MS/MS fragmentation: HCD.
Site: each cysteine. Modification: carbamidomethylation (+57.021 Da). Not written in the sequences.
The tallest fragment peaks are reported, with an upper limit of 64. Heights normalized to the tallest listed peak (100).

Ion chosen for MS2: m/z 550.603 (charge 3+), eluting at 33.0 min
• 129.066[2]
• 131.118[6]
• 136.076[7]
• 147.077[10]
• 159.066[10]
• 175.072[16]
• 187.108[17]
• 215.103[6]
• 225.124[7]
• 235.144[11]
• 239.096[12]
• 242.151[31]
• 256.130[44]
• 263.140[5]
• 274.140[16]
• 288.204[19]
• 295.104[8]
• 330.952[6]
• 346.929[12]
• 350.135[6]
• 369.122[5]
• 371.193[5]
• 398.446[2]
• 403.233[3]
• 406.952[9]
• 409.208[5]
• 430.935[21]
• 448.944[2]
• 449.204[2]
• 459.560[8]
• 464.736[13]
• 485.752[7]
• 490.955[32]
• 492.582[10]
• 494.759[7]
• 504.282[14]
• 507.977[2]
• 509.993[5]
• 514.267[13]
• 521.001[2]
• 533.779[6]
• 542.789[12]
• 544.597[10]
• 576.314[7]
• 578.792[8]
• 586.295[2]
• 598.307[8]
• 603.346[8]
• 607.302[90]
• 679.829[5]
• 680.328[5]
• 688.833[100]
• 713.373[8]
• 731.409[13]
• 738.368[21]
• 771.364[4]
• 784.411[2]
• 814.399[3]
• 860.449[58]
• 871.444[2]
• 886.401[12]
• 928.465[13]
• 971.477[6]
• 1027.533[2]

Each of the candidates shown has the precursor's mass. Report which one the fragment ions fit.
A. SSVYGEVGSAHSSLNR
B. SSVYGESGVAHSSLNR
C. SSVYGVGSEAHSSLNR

Choose A, SSVYGEVGSAHSSLNR.

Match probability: 0.99
Interpreted peaks: imm(Y) = 136.076 | a2 = 147.077 | b2 = 175.072 | int(SV) = 187.108 | int(VY-CO) = 235.144 | b3-H2O = 256.130 | int(VY) = 263.140 | b3 = 274.140 | int(YGE) = 350.135 | int(VYGE) = 449.204 | y13+++ = 459.560 | y9++ = 464.736 | y14+++ = 492.582 | y10++ = 514.267 | p-H2O+++ = 544.597 | y5 = 576.314 | y11++ = 578.792 | y12++ = 607.302 | y13-H2O++ = 679.829 | y13-NH3++ = 680.328 | y13++ = 688.833 | y6 = 713.373 | y14++ = 738.368 | y7 = 784.411 | y8 = 871.444 | y9 = 928.465 | y10 = 1027.533